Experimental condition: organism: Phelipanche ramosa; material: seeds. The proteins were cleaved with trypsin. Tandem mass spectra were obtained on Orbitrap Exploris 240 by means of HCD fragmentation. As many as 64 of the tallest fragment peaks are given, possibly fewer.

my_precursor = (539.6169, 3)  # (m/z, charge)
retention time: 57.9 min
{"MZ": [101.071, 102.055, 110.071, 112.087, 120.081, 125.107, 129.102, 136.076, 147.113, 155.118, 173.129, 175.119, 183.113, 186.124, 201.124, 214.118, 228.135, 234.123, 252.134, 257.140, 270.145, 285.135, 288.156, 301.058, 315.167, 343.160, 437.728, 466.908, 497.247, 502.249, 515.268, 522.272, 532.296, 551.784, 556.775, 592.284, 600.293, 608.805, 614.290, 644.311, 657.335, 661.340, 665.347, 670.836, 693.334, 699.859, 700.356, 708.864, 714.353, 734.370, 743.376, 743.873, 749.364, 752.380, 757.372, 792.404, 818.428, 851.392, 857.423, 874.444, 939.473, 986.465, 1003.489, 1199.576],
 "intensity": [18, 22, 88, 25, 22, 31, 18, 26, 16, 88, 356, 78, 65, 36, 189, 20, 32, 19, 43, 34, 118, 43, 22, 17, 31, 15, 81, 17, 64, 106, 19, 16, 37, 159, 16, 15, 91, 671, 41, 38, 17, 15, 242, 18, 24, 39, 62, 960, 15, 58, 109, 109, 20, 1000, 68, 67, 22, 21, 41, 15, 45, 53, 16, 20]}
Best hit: LSSINVENVESNRR
Est. probability: 99%
PTMs: none | Theoretical neutral mass: 1615.8278 Da | Error: +0.7 ppm | Explained intensity: 83% | Bond coverage: 10 of 13 | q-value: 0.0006 | Measured neutral mass: 1615.829 Da | Residues whose order the peaks leave open: N8-V9, S11-R13
Peaks accounted for: imm. E = 102.055; imm. R-NH3 = 112.087; a2 = 173.129; y1 = 175.119; b2-H2O = 183.113; internal NV-CO = 186.124; b2 = 201.124; internal NV = 214.118; internal IN = 228.135; b3-H2O = 270.145; b3 = 288.156; internal SIN = 315.167; internal NVE = 343.160; y7^2 = 437.728; y8^2 = 502.249; y4-NH3 = 515.268; y4 = 532.296; y9^2 = 551.784; y10-NH3^2 = 600.293; y10^2 = 608.805; y5-NH3 = 644.311; y5 = 661.340; y11^2 = 665.347; y12-H2O^2 = 699.859; y12-NH3^2 = 700.356; y12^2 = 708.864; y6-NH3 = 743.376; y13-NH3^2 = 743.873; y13^2 = 752.380; y7 = 874.444; b9-NH3 = 939.473; y8-NH3 = 986.465; y8 = 1003.489; y10-NH3 = 1199.576